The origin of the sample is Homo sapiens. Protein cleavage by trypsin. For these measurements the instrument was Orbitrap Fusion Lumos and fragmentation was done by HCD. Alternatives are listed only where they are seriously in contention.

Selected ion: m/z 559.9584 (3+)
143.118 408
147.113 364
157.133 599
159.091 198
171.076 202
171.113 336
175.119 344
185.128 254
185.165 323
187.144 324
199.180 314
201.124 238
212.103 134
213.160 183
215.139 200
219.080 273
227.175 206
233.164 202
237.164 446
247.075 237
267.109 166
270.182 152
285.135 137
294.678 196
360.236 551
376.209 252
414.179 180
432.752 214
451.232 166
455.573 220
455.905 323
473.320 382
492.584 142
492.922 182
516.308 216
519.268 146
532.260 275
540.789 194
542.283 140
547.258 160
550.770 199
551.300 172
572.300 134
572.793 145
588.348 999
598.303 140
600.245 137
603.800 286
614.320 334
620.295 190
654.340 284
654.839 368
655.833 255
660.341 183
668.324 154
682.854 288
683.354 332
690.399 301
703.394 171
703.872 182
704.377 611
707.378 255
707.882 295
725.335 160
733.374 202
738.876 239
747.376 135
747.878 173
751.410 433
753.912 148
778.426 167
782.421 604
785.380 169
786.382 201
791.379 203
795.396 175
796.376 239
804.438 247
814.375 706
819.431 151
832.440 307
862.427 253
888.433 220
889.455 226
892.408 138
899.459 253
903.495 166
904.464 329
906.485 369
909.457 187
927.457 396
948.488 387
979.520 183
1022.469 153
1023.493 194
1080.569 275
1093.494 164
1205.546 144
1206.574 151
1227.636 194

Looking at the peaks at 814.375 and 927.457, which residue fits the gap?
The gap amounts to 113.082; the matching residue is leucine or isoleucine (L/I) at residue mass 113.084.

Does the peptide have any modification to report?
Yes, this peptide carries carbamidomethylation on K12.

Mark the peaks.
157.133 a2; 175.119 y1; 185.128 b2; 237.164 y3^2; 294.678 y4^2; 360.236 y2; 376.209 y5^2; 414.179 internal EHF; 432.752 y6^2; 451.232 b4; 455.573 y10^3; 455.905 y10^3+i; 473.320 y3; 540.789 y8^2; 588.348 y4; 598.303 b5; 614.320 y9^2; 682.854 y10^2; 683.354 y10^2+i; 747.376 y11^2; 747.878 y11^2+i; 751.410 y5; 786.382 a7; 795.396 y12-NH3^2; 814.375 b7; 899.459 a8; 909.457 b8-H2O; 927.457 b8; 979.520 y7; 1080.569 y8; 1205.546 b10; 1227.636 y9

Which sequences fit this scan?
ALEHFTDLYDIK[+57.0215]R (good, 90%)